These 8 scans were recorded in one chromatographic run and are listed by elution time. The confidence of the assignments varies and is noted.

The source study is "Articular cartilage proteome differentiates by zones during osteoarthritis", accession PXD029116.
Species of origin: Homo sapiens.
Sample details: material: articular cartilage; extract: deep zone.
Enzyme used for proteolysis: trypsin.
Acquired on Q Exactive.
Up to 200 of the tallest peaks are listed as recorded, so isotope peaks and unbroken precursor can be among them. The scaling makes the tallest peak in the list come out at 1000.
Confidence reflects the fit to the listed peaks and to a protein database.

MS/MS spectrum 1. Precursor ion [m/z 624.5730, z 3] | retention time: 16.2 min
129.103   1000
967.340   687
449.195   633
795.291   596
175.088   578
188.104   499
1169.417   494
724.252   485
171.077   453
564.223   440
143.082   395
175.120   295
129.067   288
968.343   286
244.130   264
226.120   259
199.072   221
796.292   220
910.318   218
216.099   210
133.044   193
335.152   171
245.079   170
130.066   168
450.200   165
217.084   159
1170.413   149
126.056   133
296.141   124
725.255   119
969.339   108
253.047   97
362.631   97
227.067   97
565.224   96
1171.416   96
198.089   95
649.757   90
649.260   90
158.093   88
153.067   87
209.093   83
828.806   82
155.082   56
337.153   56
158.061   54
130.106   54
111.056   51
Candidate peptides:
1. NTDEDKW[+15.9949]GDAC[+57.0215]DNC[+57.0215]R (90%)
Peaks accounted for:
- 133.044: imm. C(cam)
- 158.093: y1-17
- 175.120: y1
- 188.104: a2
- 198.089: b2-18
- 199.072: b2-17
- 216.099: b2
- 217.084: int(TD)
- 227.067: int(DE-18)
- 244.130: int(DK)
- 245.079: int(DE)
- 335.152: y2
- 362.631: y5^2
- 449.195: y3
- 450.200: y3 M+1
- 564.223: y4
- 565.224: y4 M+1
- 649.260: y10^2
- 649.757: y10^2 M+1
- 724.252: y5
- 725.255: y5 M+1
- 795.291: y6
- 796.292: y6 M+1
- 828.806: y13^2
- 910.318: y7
- 967.340: y8
- 968.343: y8 M+1
- 969.339: y8 M+2
- 1169.417: y9
- 1170.413: y9 M+1
- 1171.416: y9 M+2

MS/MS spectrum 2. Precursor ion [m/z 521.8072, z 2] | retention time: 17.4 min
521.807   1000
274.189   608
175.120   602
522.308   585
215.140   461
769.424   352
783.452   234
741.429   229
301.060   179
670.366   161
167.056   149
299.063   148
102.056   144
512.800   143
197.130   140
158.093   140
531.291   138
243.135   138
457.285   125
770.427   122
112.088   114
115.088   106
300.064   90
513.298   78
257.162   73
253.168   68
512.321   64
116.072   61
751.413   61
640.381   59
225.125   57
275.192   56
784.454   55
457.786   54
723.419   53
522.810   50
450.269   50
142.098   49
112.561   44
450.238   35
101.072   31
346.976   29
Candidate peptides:
1. ELLRQQ[+0.9840]VR (95%)
Peaks accounted for:
- 101.072: imm. Q
- 102.056: a1
- 112.088: imm. R-17
- 158.093: y1-17
- 175.120: y1
- 215.140: a2
- 225.125: b2-18
- 243.135: b2
- 257.162: y2-17
- 274.189: y2
- 275.192: y2 M+1
- 457.285: y7^2
- 457.786: y7^2 M+1
- 512.321: b4
- 512.800: precursor-18^2
- 513.298: precursor-18^2 M+1
- 521.807: precursor^2
- 522.308: precursor^2 M+1
- 522.810: precursor^2 M+2
- 531.291: y4
- 640.381: b5
- 670.366: y5-17
- 741.429: a6
- 751.413: b6-18
- 769.424: b6
- 770.427: b6 M+1
- 783.452: y6-17
- 784.454: y6-17 M+1

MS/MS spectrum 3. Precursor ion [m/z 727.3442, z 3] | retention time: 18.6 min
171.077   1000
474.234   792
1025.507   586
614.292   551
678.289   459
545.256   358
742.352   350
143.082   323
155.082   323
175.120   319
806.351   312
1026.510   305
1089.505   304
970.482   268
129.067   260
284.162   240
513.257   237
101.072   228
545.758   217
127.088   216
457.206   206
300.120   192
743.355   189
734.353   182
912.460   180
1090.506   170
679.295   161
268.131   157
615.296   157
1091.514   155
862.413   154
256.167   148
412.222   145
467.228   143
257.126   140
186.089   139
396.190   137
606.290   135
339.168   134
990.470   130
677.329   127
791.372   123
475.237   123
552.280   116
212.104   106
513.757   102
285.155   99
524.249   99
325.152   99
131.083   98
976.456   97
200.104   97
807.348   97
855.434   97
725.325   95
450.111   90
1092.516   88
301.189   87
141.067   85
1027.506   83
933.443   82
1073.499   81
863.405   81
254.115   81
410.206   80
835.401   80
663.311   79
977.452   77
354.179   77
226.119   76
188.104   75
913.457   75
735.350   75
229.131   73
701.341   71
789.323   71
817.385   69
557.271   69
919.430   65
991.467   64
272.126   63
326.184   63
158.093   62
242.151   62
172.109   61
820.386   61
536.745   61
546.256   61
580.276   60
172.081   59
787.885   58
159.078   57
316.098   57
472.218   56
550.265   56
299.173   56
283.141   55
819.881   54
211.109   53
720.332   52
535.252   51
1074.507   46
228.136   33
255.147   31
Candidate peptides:
1. GAAGPP[+15.9949]GPP[+15.9949]GAAGTP[+15.9949]GLQGM[+15.9949]P[+15.9949]GER (65%)
Peaks accounted for:
- 101.072: a2
- 129.067: b2
- 158.093: y1-17
- 172.109: a3
- 175.120: y1
- 200.104: b3
- 226.119: int(AGP)
- 229.131: a4
- 254.115: int(GTP[+15.9949]-18)
- 257.126: b4
- 268.131: int(GPP[+15.9949])
- 272.126: int(GTP[+15.9949])
- 284.162: int(P[+15.9949]GL)
- 299.173: int(GLQ)
- 300.120: int(P[+15.9949]GE)
- 325.152: int(GPP[+15.9949]G)
- 326.184: a5
- 339.168: int(AGPP[+15.9949])
- 354.179: b5
- 410.206: int(PP[+15.9949]GAA)
- 412.222: int(P[+15.9949]GLQ)
- 457.206: y4-17
- 467.228: b6
- 474.234: y4
- 475.237: y4 M+1
- 513.257: y10-64^2
- 513.757: y10-64^2 M+1
- 524.249: b7
- 535.252: int(PP[+15.9949]GPP[+15.9949]G)
- 536.745: y10-17^2
- 545.256: y10^2
- 545.758: y10^2 M+1
- 546.256: y10^2 M+2
- 557.271: y5-64
- 614.292: y6-64
- 615.296: y6-64 M+1
- 678.289: y6
- 679.295: y6 M+1
- 734.353: b9
- 742.352: y7-64
- 743.355: y7-64 M+1
- 789.323: y7-17
- 791.372: b10
- 806.351: y7
- 807.348: y7 M+1
- 819.881: y17-18^2
- 820.386: y17-18^2 M+1
- 855.434: y8-64
- 862.413: b11
- 912.460: y9-64
- 913.457: y9-64 M+1
- 919.430: y8
- 933.443: b12
- 976.456: y9
- 977.452: y9 M+1
- 990.470: b13
- 991.467: b13 M+1
- 1025.507: y10-64
- 1026.510: y10-64 M+1
- 1027.506: y10-64 M+2
- 1073.499: b14-18
- 1074.507: b14-18 M+1
- 1089.505: y10
- 1090.506: precursor^2

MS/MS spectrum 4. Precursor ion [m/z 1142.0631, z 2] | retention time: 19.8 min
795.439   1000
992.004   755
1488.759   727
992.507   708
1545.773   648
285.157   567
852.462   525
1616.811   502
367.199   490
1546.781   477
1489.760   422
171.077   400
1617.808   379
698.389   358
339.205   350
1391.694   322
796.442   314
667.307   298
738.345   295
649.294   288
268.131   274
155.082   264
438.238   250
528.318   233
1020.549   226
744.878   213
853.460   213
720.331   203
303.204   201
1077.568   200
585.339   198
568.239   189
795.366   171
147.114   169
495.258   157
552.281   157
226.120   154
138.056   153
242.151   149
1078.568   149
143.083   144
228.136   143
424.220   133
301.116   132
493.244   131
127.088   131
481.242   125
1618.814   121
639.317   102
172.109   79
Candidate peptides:
1. GEGGPP[+15.9949]GVAGPP[+15.9949]GGSGPAGPP[+15.9949]GPQGVK (70%)
Peaks accounted for:
- 127.088: int(GP-28)
- 143.083: int(P[+15.9949]G-28)
- 147.114: y1
- 155.082: int(GP)
- 171.077: int(P[+15.9949]G)
- 226.120: int(PQ)
- 228.136: int(GVA)
- 268.131: int(GPP[+15.9949])
- 285.157: int(QGV)
- 301.116: b4
- 303.204: y3
- 367.199: int(PP[+15.9949]GV)
- 438.238: int(PP[+15.9949]GVA)
- 493.244: int(PP[+15.9949]GPQ)
- 495.258: int(PP[+15.9949]GVAG)
- 528.318: y5
- 552.281: int(P[+15.9949]GPQGV)
- 568.239: b7
- 585.339: y6
- 639.317: a8
- 649.294: b8-18
- 667.307: b8
- 698.389: y7
- 720.331: b9-18
- 738.345: b9
- 744.878: y17^2
- 795.366: b10
- 795.439: y8
- 796.442: y8 M+1
- 852.462: y9
- 853.460: y9 M+1
- 992.004: y23^2
- 992.507: y23^2 M+1
- 1020.549: y11
- 1077.568: y12
- 1078.568: y12 M+1
- 1391.694: y16
- 1488.759: y17
- 1489.760: y17 M+1
- 1545.773: y18
- 1546.781: y18 M+1
- 1616.811: y19
- 1617.808: y19 M+1
- 1618.814: y19 M+2

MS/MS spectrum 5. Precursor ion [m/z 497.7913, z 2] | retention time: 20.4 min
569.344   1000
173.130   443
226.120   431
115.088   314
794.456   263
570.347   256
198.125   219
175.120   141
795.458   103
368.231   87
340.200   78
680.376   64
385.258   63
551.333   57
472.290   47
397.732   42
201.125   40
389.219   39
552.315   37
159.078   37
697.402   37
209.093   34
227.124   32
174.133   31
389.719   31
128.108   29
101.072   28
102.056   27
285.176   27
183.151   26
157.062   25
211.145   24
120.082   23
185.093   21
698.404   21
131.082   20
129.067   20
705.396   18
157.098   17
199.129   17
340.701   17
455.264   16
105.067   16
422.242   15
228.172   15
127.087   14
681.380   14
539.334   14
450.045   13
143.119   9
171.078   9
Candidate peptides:
1. SIPQPSPLR (99%)
Peaks accounted for:
- 101.072: imm. Q
- 157.098: int(PS-28)
- 173.130: a2
- 174.133: a2 M+1
- 175.120: y1
- 183.151: int(IP-28)
- 185.093: int(PS)
- 198.125: int(PQ-28)
- 199.129: int(PQ-28) M+1
- 201.125: b2
- 211.145: int(IP)
- 226.120: int(PQ)
- 227.124: int(PQ) M+1
- 285.176: y5^2
- 340.200: y6-18^2
- 340.701: y6-18^2 M+1
- 368.231: y3-17
- 385.258: y3
- 389.219: y7-17^2
- 389.719: y7-17^2 M+1
- 397.732: y7^2
- 455.264: y4-17
- 472.290: y4
- 551.333: y5-18
- 552.315: y5-17
- 569.344: y5
- 570.347: y5 M+1
- 680.376: y6-17
- 681.380: y6-17 M+1
- 697.402: y6
- 698.404: y6 M+1
- 794.456: y7
- 795.458: y7 M+1

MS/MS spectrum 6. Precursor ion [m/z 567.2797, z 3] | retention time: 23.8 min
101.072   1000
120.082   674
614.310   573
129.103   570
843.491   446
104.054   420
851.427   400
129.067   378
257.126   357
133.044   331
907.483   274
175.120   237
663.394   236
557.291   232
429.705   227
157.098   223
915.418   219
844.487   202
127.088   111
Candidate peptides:
1. GAQLGVMQGPM[+15.9949]GPMGPR (50%)
2. GAQLGVMQGP[+15.9949]MGPMGPR (40%)
These differ only in where the modification sits.
Peaks accounted for, taking the likeliest candidate:
- 101.072: a2
- 104.054: imm. M
- 129.067: b2
- 129.103: int(GV-28)
- 157.098: int(GV)
- 175.120: y1
- 257.126: b3
- 429.705: y8^2
- 557.291: y5
- 614.310: y6
- 851.427: y9-64
- 915.418: y9

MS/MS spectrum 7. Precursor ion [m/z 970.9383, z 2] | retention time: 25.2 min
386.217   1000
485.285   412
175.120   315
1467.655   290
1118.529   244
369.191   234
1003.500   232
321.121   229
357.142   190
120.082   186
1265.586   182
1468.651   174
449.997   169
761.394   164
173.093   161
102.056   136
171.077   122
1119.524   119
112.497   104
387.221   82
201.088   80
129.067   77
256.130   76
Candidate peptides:
1. EASSVSDFN[+0.9840]QNFEVPNR (90%)
2. EASSVSDFNQN[+0.9840]FEVPNR (5%)
These differ only in where the modification sits.
Peaks accounted for, taking the likeliest candidate:
- 102.056: a1
- 120.082: imm. F
- 173.093: a2
- 175.120: y1
- 201.088: b2
- 357.142: b4-18
- 369.191: y3-17
- 386.217: y3
- 387.221: y3 M+1
- 485.285: y4
- 761.394: y6
- 1003.500: y8
- 1118.529: y9
- 1119.524: y9 M+1
- 1265.586: y10
- 1467.655: y12
- 1468.651: y12 M+1

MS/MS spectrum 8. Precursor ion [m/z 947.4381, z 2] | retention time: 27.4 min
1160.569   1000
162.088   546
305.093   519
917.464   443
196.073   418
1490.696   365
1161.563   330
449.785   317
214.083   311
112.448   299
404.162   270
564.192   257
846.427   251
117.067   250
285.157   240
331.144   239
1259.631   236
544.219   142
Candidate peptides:
1. [+57.0215]-SC[+57.0215]VC[+57.0215]AVGWAGNGILC[+57.0215]GR (40%)
Peaks accounted for:
- 117.067: a1
- 285.157: int(NGI)
- 305.093: b2
- 331.144: int(VC[+57.0215]A)
- 404.162: b3
- 564.192: b4
- 846.427: y8
- 917.464: y9
- 1160.569: y11
- 1161.563: y11 M+1
- 1259.631: y12
- 1490.696: y14